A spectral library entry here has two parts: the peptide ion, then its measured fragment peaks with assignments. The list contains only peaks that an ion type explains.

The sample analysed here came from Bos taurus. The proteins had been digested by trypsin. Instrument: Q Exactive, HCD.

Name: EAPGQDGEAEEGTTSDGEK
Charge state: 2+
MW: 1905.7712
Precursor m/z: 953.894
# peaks
283.140 [9] = internal PGQ
333.177 [9] = y3
398.166 [18] = internal PGQD
636.282 [5] = y6
784.310 [6] = b8
794.351 [7] = y8
844.844 [14] = y17-H2O++
845.347 [17] = y17-NH3++
853.851 [100] = y17++
923.390 [7] = y9
1052.432 [6] = y10
1123.482 [12] = y11
1309.537 [11] = y13
1424.558 [8] = y14
Confidence: confident, 99%